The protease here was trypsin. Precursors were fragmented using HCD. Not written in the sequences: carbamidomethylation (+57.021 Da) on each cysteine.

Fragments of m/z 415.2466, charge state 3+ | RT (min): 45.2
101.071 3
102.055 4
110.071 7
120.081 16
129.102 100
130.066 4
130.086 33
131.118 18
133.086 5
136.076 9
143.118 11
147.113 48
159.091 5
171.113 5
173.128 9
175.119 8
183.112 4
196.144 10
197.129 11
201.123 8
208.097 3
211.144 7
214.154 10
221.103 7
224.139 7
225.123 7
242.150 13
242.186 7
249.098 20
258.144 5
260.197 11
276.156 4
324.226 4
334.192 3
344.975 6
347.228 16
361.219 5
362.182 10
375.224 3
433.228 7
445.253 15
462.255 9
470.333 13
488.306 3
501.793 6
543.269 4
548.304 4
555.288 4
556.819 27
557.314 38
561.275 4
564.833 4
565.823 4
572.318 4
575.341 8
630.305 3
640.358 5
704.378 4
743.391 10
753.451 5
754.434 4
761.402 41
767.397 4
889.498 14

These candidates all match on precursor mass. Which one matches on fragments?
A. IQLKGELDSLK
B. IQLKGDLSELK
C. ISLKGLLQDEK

Answer: A

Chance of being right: 99%
Marked peaks: imm. Q = 101.071; imm. E = 102.055; y1-18 = 129.102; y1-17 = 130.086; y1 = 147.113; internal-SL-28 = 173.128; internal-SL-18 = 183.112; internal-SL = 201.123; a2 = 214.154; b2-18 = 224.139; b2-17 = 225.123; b2 = 242.150; y2-18 = 242.186; y2 = 260.197; y3 = 347.228; y8(2+) = 445.253; y4 = 462.255; y9(2+) = 501.793; y10-18(2+) = 556.819; y10-17(2+) = 557.314; y10(2+) = 565.823; y5 = 575.341; y6 = 704.378; y7-18 = 743.391; y7 = 761.402; y8 = 889.498